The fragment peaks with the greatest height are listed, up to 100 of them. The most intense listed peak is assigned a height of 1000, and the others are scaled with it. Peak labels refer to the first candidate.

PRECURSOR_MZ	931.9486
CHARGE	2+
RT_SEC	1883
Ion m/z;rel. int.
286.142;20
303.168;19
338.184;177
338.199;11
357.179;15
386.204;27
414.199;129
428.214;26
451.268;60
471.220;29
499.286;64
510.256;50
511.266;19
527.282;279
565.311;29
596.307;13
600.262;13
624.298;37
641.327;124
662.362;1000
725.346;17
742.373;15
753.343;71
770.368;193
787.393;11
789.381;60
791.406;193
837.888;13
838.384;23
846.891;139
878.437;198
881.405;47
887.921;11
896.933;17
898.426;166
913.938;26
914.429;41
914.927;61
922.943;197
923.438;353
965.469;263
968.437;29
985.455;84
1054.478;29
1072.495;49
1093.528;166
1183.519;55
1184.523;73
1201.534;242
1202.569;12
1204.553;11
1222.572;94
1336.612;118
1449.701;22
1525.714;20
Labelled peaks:
* 338.184 = y2
* 451.268 = y3
* 565.311 = y4
* 662.362 = y5
* 791.406 = y6
* 878.437 = y7
* 965.469 = y8
* 1093.528 = y9
* 1222.572 = y10
* 1336.612 = y11
* 1449.701 = y12
* 725.346 = y12++
* 789.381 = y13++
* 846.891 = y14++
* 286.142 = b3
* 414.199 = b4
* 527.282 = b5
* 641.327 = b6
* 770.368 = b7
* 898.426 = b8
* 985.455 = b9
* 1072.495 = b10
* 1201.534 = b11
* 1525.714 = b14
* 1204.553 = y10-H2O
* 837.888 = y14-H2O++
* 838.384 = y14-NH3++
* 887.921 = y15-NH3++
* 510.256 = b5-NH3
* 624.298 = b6-NH3
* 753.343 = b7-NH3
* 881.405 = b8-NH3
* 968.437 = b9-NH3
* 1054.478 = b10-H2O
* 1183.519 = b11-H2O
* 386.204 = a4
* 499.286 = a5
* 742.373 = a7
* 922.943 = prec-H2O++
* 923.438 = prec-NH3++
* 357.179 = internal-DQL
* 471.220 = internal-DQLN
* 1184.523 = b11-H2O isotope
Possible sequences: {"AVDQLNEQSSEPNIYR": 0.99}
Modified residues: none | Matched intensity: 95% | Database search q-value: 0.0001 | Precursor neutral mass: 1861.883 Da

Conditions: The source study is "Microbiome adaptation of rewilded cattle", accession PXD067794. Sample origin: Bos taurus. Conditions of this sample: material: feces; setting: rewilded free-ranging herd, forest and coastal foraging; extract: microbial cell protein, in-gel tryptic digest. Proteolytic enzyme: trypsin. MS/MS acquired on timsTOF Pro.